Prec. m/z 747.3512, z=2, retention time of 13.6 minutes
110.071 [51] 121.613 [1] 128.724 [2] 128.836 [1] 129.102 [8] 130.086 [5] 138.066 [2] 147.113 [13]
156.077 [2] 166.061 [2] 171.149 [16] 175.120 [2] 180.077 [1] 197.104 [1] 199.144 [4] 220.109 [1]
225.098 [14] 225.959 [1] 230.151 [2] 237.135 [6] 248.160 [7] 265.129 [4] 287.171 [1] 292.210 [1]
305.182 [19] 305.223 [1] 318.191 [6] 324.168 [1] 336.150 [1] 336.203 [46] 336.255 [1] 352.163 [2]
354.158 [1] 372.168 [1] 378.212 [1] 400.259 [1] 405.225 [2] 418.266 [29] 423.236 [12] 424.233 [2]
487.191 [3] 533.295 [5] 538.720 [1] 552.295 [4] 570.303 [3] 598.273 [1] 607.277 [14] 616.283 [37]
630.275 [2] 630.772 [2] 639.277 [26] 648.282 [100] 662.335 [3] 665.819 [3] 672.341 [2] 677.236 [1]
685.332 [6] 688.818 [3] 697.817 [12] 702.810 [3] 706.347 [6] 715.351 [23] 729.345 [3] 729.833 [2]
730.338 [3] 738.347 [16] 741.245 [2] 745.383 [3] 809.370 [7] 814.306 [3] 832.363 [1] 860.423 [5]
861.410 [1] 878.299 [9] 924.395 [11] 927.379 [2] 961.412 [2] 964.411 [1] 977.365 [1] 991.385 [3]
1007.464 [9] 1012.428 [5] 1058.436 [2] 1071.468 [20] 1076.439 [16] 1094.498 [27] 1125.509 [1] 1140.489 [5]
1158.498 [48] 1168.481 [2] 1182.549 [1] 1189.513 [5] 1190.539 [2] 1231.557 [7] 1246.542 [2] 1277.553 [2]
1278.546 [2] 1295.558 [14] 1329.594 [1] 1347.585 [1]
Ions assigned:
ion	m/z
y1	147.113
y2	248.160
y3	305.182
y4	418.266
y5	533.295
y6	662.335
y7	809.370
y8	924.395
y9	1071.468
y10	1158.498
y11	1295.558
y11^2+	648.282
y12^2+	697.817
b2	199.144
b3	336.203
b4	423.236
b5	570.303
b6	685.332
b7	832.363
b8	961.412
b9	1076.439
b9^2+	538.720
b10	1189.513
b11	1246.542
b12	1347.585
y1-18	129.102
y1-17	130.086
y2-18	230.151
y3-18	287.171
y4-18	400.259
y9-64	1007.464
y10-64	1094.498
y10-18	1140.489
y11-64	1231.557
y11-18	1277.553
y11-64^2+	616.283
y11-18^2+	639.277
y12-64^2+	665.819
b3-18	318.191
b4-18	405.225
b5-18	552.295
b11-64	1182.549
a2	171.149
parent-64^2+	715.351
parent-18^2+	738.347
HS-28 internal	197.104
HS internal	225.098
VH internal	237.135
VHS internal	324.168
HSF-18 internal	354.158
HSF internal	372.168
HSFD internal	487.191
imm. H	110.071
y11-18 isotope	1278.546
Leading candidate: VVHSFDM(+15.99)EDIGTK (99%)
Formula: C64H100N16O23S
Intensity explained: 85%
Cleavages seen: 12 of 12

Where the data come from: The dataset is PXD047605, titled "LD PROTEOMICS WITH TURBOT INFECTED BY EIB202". The material is from Scophthalmus maximus. Sample conditions: material: liver lipid droplets; time: 48 hours post-injection; treatment: PBS injection (control). Digestion protease: trypsin. Run on Q Exactive HF, fragmented with HCD.